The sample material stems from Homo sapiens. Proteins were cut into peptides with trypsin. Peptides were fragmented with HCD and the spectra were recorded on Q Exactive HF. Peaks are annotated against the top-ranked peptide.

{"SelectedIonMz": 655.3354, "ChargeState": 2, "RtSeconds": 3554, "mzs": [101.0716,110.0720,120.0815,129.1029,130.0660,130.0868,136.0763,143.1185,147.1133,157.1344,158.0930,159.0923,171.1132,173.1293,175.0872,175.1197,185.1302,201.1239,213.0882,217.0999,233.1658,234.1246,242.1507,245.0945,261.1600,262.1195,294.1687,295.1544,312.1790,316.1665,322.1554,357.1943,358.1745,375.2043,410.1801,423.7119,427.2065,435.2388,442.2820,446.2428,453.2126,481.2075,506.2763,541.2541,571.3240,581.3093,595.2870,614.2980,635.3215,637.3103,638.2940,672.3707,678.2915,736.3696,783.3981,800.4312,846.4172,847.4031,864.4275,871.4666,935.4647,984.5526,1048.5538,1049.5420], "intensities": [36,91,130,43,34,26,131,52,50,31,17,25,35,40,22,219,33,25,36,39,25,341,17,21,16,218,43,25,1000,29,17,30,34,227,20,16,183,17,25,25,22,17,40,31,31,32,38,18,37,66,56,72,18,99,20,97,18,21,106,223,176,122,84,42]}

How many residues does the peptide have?
A total of 11 residues.

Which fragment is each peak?
175.1197 y_1; 322.1554 y_2; 435.2388 y_3; 506.2763 y_4; 635.3215 y_5; 736.3696 y_6; 864.4275 y_7; 935.4647 y_8; 1048.5538 y_9; 262.1195 b_2; 375.2043 b_3; 446.2428 b_4; 158.0930 y_1-NH3; 442.2820 y_4-CH4SO; 571.3240 y_5-CH4SO; 672.3707 y_6-CH4SO; 800.4312 y_7-CH4SO; 846.4172 y_7-H2O; 847.4031 y_7-NH3; 423.7119 y_7-H2O(2+); 871.4666 y_8-CH4SO; 984.5526 y_9-CH4SO; 245.0945 b_2-NH3; 357.1943 b_3-H2O; 358.1745 b_3-NH3; 234.1246 a_2; 101.0716 immonium Q; 120.0815 immonium F

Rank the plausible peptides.
NFLAQTEALM(+15.99)R (prob. 99%)

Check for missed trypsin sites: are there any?
None were missed.